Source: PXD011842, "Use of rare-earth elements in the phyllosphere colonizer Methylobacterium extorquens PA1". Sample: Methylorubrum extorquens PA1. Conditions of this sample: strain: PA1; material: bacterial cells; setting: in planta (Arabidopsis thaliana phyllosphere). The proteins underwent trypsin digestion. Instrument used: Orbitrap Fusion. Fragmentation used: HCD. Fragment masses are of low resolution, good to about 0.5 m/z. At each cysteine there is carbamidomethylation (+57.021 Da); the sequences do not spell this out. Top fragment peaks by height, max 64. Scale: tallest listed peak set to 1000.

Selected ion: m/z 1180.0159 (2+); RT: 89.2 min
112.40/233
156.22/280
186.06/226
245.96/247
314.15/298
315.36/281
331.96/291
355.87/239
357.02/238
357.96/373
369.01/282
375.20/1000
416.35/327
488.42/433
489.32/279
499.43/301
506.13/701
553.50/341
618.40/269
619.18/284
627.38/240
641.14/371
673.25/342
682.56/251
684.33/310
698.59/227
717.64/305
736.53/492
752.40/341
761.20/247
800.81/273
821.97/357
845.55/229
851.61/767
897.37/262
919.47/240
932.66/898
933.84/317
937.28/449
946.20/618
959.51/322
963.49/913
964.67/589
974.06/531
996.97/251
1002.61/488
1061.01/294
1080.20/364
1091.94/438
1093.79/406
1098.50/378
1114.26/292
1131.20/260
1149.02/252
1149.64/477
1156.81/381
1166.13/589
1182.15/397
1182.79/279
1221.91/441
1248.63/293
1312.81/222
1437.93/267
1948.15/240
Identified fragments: y6 at 752.40 | y8 +PN at 963.49 | y10 +GE at 1149.64 | b2 +MN at 245.96 | b3 +E at 375.20 | b4 +M at 506.13 | b5 +I at 619.18 | b7-H2O at 845.55 | b8-NH3 at 959.51 | y8 iso1 at 964.67
Best candidate: MNEMIEDIFSGEPNLSM(+15.99)TER, 0.90
Modifications: oxidation on M17
Explained intensity: 21%
Cleavages seen: 7 of 19
Measured neutral mass: 2358.017 Da
Order not shown by the fragments: M1-N2, E6-S10, G11-E12, P13-N14, L15-R20